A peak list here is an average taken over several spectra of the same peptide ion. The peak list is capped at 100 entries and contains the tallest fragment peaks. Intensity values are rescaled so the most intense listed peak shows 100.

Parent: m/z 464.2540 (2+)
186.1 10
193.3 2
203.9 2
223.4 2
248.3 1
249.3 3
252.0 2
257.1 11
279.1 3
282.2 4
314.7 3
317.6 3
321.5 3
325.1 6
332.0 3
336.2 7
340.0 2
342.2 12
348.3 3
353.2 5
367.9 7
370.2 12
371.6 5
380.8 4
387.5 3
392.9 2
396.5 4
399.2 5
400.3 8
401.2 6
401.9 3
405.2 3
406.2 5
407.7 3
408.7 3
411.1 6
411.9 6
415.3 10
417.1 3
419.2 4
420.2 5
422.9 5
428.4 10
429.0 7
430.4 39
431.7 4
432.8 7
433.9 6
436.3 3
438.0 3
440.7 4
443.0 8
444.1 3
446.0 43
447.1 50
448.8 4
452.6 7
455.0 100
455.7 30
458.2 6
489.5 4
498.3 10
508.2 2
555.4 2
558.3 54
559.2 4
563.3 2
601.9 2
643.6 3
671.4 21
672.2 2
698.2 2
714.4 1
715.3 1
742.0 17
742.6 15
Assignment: ANAIQPASR, 0.98
Formula: C38H66N14O13 | Monoisotopic mass: 926.4934 Da | Protein's organism: Schizosaccharomyces pombe | Order not shown by the fragments: A1-N2, P6-R9
Peak labels: 186.1 -> b2, 257.1 -> b3, 342.2 -> a4, 353.2 -> b4-NH3, 370.2 -> b4, 430.4 -> y4, 455.0 -> precursor-H2O++, 498.3 -> b5, 558.3 -> y5, 559.2 -> y5 13C, 671.4 -> y6, 742.6 -> y7

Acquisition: Material from Schizosaccharomyces pombe was analysed. The fragmentation method was CID. Fragment m/z values are accurate only to about 0.5.